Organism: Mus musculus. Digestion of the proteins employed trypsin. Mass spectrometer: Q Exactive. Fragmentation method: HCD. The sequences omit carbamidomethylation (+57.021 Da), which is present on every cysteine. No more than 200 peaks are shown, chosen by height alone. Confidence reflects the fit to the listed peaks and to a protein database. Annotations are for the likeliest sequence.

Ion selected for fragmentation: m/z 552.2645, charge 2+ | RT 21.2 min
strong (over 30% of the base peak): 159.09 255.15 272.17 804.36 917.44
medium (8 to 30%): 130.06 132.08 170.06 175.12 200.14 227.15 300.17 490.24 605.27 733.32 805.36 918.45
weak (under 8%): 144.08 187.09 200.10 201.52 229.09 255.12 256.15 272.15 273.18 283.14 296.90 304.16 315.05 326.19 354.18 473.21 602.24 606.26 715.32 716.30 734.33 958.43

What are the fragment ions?
  804.36 y(6)
  272.17 a(2)
  917.44 y(7)
  159.09 immonium W
  805.36 y(6) M+1
  490.24 y(3)
  733.32 y(5)
  918.45 y(7) M+1
  300.17 b(2)
  605.27 y(4)
  175.12 y(1)
  273.18 a(2) M+1
  716.30 y(5)-NH3
  734.33 y(5) M+1
  304.16 y(2)
  200.10 int. AQ
  473.21 y(3)-NH3
  715.32 y(5)-H2O

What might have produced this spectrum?
WLAQDWER
Assignment confidence: firm, 99%

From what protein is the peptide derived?
ADAMTS-like protein 2 (Adamtsl2, Q7TSK7), residues 804 to 811.

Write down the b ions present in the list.
b2.

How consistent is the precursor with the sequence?
m/z calculated: 552.2671. Resulting error: -4.7 ppm.